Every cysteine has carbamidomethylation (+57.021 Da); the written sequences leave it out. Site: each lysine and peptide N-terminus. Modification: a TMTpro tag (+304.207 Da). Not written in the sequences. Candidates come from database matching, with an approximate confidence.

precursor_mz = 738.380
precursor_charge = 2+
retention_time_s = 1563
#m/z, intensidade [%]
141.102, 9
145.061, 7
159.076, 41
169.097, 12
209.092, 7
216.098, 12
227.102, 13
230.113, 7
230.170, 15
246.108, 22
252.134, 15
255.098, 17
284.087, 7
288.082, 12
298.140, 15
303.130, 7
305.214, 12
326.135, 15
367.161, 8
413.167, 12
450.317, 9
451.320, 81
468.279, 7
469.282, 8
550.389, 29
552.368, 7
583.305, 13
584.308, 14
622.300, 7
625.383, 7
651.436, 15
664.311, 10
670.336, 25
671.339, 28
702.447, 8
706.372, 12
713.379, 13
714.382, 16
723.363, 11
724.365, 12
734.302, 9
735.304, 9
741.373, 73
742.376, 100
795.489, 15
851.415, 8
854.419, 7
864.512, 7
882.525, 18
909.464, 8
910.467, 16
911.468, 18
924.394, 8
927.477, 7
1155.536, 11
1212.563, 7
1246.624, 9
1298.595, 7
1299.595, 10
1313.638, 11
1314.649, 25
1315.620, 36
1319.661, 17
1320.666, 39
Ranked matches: {"EDDMETK": 0.90}
Modifications: only the fixed ones | Chemical formula: C49[13C]14H104N10[15N]4O23S | Calculated mass: 1474.7471 Da | Matched intensity: 12% | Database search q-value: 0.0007 | Protein: Protein phosphatase methylesterase 1 (Ppme1, Q8BVQ5) | Species: Mus musculus | Precursor neutral mass: 1474.745 Da
Peak annotations:
whole tag: 305.21
y1: 451.32
y2: 552.37
b3: 664.31
y5-H2O: 909.46
b5: 924.39
y5: 927.48

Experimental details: Origin (species): Mus musculus. Conditions of this sample: extract: streptavidin-enriched biotinylated proteins; fraction: fraction 1. The protein sample was treated with trypsin for digestion. The fragments were produced by HCD.